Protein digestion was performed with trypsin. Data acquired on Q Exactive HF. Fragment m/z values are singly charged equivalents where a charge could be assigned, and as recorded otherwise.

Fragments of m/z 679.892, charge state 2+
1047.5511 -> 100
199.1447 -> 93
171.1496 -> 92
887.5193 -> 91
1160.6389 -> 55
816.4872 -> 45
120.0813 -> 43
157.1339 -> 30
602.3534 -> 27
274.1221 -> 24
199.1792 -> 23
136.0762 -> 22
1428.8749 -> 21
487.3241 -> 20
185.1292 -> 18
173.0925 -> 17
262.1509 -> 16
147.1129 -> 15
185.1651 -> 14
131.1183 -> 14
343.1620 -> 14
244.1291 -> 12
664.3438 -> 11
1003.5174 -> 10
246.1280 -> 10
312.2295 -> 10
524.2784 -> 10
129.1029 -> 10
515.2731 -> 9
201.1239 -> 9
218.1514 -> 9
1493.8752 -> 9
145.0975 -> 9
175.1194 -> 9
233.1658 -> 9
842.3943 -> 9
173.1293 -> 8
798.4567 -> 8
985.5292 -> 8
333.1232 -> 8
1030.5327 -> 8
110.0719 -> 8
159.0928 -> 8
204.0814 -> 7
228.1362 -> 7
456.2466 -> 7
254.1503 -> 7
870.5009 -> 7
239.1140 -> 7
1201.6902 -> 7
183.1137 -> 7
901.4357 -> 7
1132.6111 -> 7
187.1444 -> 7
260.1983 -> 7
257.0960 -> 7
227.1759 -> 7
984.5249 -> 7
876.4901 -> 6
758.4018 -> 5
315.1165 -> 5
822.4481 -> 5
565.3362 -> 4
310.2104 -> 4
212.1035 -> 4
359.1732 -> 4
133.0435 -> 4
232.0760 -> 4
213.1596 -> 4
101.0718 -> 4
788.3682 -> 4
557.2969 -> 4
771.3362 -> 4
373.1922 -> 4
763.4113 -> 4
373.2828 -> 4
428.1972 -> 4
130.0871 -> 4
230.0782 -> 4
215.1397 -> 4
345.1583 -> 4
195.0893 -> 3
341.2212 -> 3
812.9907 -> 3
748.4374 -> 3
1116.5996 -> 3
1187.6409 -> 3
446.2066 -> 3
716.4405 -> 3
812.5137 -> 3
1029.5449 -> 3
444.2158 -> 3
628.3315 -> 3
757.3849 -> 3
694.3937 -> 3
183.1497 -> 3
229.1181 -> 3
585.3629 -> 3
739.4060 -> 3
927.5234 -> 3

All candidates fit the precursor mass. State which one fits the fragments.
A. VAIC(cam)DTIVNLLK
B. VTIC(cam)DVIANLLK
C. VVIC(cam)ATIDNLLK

C

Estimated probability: 0.99
Annotated peaks: y1-18 = 129.1029, y1-17 = 130.0871, immonium C(cam) = 133.0435, AT-28 internal = 145.0975, y1 = 147.1129, a2 = 171.1496, AT internal = 173.0925, VI-28 internal = 185.1651, TI-28 internal = 187.1444, b2 = 199.1447, LL-28 internal = 199.1792, ID-28 internal = 201.1239, C(cam)A-28 internal = 204.0814, VI internal = 213.1596, TI internal = 215.1397, LL internal = 227.1759, NL internal = 228.1362, ID internal = 229.1181, DN internal = 230.0782, C(cam)A internal = 232.0760, IC(cam)-28 internal = 246.1280, y2 = 260.1983, IC(cam) internal = 274.1221, b3 = 312.2295, C(cam)AT internal = 333.1232, NLL internal = 341.2212, IDN internal = 343.1620, IC(cam)A internal = 345.1583, VIC(cam) internal = 373.1922, y3 = 373.2828, IC(cam)AT internal = 446.2066, IDNL internal = 456.2466, y4 = 487.3241, y9-18^2 = 515.2731, y9^2 = 524.2784, y5 = 602.3534, y7 = 816.4872, y8-17 = 870.5009, y8 = 887.5193, y9-18 = 1029.5449, y9-17 = 1030.5327, y9 = 1047.5511, y10 = 1160.6389